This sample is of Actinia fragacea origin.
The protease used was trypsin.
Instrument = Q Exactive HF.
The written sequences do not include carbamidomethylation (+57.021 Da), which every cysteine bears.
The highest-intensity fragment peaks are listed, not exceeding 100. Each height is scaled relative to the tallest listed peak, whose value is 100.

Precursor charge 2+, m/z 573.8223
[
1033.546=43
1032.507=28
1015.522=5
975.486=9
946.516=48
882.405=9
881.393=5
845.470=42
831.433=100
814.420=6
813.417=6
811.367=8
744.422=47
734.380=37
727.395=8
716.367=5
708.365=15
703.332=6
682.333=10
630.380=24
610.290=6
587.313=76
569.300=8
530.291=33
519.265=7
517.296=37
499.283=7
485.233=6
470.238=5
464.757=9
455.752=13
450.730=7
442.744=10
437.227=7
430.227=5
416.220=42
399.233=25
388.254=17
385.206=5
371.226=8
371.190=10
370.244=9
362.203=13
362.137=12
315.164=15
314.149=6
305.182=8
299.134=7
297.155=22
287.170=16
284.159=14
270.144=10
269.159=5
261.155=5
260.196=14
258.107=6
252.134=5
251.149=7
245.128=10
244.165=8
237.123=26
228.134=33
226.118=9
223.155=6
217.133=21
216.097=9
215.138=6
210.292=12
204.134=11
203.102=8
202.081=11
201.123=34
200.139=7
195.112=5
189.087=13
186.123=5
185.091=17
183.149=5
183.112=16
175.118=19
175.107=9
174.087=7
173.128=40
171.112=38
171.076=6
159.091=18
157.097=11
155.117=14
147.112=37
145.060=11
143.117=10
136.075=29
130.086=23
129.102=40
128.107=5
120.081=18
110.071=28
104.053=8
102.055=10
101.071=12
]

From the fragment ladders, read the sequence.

Charge 2+ and m/z 573.8223 put the neutral mass of the precursor at 1145.630 Da.

Stepping through the y ions from the C-terminus, beginning from water plus a proton (19.018):
y1 147.112: +128.094 = K
y2 260.196: +113.084 = L/I
y3 388.254: +128.058 = Q
y4 517.296: +129.042 = E
y5 630.380: +113.084 = L/I
y6 744.422: +114.042 = N
y7 845.470: +101.048 = T
y8 946.516: +101.046 = T
y9 1033.546: +87.030 = S
The whole peptide (MH+) lies 113.09 above the last y ion, matching L/I

LSTTNIEQIK is the matched peptide, and its calculated mass is 1145.629 Da. Telling L from I takes more than these masses.

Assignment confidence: 99%
Marked peaks: 946.52 is y8 | 744.42 is y6 | 1033.55 is y9 | 845.47 is y7 | 173.13 is a2 | 129.10 is y1-H2O | 517.30 is y4 | 147.11 is y1 | 201.12 is b2 | 630.38 is y5 | 130.09 is y1-NH3 | 388.25 is y3 | 183.11 is b2-H2O | 260.20 is y2 | 284.16 is b3-H2O | 101.07 is Q immonium | 371.19 is internal-IEQ | 102.06 is E immonium | 370.24 is y3-H2O | 464.76 is y8-H2O^2+ | 371.23 is y3-NH3 | 727.40 is y6-NH3 | 499.28 is y4-H2O | 485.23 is internal-NIEQ | 430.23 is internal-TTNI | 385.21 is b4-H2O